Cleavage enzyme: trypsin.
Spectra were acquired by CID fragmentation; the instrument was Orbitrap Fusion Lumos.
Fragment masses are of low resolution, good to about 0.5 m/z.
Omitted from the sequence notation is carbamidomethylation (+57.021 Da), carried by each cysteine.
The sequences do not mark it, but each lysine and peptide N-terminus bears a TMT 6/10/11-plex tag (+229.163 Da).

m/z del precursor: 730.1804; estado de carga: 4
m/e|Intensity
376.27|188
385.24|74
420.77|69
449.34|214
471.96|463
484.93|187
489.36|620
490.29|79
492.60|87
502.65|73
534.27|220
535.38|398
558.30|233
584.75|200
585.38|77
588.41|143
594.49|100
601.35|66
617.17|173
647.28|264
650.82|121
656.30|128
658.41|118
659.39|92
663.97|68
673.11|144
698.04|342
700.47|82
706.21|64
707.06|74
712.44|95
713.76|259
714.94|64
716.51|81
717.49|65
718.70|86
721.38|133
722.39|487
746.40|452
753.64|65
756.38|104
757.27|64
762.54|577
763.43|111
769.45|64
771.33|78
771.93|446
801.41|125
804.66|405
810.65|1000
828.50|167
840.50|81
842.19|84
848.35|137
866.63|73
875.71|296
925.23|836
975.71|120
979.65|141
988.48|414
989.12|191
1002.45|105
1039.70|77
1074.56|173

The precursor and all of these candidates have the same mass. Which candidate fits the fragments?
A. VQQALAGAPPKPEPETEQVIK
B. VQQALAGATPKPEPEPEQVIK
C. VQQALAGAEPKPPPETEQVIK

B; VQQALAGATPKPEPEPEQVIK.

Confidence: 99%
Explained peaks: 376.27 y(1), 489.36 y(2), 588.41 y(3), 716.51 y(4), 471.96 y(6) 2+, 698.04 y(10) 2+, 925.23 y(12) 2+, 617.17 y(12) 3+, 975.71 y(13) 2+, 650.82 y(13) 3+, 1039.70 y(15) 2+, 585.38 b(3), 656.30 b(4), 769.45 b(5), 840.50 b(6), 762.54 b(11) 2+, 875.71 b(13) 2+, 988.48 b(15) 2+, 828.50 y(5)-NH3, 753.64 b(11)-H2O 2+, 866.63 b(13)-H2O 2+, 979.65 b(15)-H2O 2+, 584.75 y(11) 3+ or y(8) 2+, 490.29 y(2) iso1